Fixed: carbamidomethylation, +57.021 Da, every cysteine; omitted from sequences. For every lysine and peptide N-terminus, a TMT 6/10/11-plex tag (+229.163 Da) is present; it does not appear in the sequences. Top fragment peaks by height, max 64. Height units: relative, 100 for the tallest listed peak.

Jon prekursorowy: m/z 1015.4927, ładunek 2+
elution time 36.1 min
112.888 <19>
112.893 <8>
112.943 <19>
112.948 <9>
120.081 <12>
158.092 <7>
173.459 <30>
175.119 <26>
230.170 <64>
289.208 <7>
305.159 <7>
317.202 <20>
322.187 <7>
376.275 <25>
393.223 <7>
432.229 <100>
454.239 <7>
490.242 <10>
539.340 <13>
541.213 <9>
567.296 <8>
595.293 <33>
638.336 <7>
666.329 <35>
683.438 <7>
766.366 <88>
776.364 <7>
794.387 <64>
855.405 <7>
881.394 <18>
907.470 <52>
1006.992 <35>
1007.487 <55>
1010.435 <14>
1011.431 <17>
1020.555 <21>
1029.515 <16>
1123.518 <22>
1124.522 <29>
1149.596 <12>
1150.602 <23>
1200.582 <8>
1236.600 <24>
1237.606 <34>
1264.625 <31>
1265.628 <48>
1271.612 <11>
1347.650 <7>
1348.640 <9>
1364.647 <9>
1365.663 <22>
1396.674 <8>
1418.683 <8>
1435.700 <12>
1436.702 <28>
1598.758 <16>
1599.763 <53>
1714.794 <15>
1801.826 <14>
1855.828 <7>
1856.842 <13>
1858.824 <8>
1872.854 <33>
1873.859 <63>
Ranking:
1. SDYAQLLEDMQNAFR, 0.99
PTMs: only the fixed ones
Error: -3.4 ppm
Backbone bonds with an ion: 12 of 14
Protein match: V-type proton ATPase catalytic subunit A (ATP6V1A, P38606)
Protein positions: 599-613
Observed mass: 2028.971 Da
Stretches of unproven order: M10-N12
Assignments: Imm-F = 120.08, y1-NH3 = 158.09, y1 = 175.12, tag ion = 230.17, a1 = 289.21, y2-NH3 = 305.16, b1 = 317.20, y2 = 322.19, y3 = 393.22, b2 = 432.23, y4-NH3 = 490.24, a3 = 567.30, b3 = 595.29, a4 = 638.34, b4 = 666.33, y6 = 766.37, b5 = 794.39, y7 = 881.39, b6 = 907.47, y8 = 1010.44, y8 M+1 = 1011.43, b7 = 1020.56, y9 = 1123.52, y9 M+1 = 1124.52, b8 = 1149.60, y10 = 1236.60, y10 M+1 = 1237.61, b9 = 1264.63, b9 M+1 = 1265.63, y12-NH3 = 1418.68, y12 = 1435.70, y13 = 1598.76

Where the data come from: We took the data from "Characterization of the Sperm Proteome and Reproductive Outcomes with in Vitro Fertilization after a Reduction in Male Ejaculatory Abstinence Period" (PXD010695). The biological source of the sample is Homo sapiens. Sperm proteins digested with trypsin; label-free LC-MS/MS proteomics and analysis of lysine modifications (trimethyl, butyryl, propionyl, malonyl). Recorded for this sample: material: sperm from semen; clinical group: normal. The digest was prepared with trypsin. Spectra from Orbitrap Fusion, fragmentation method HCD.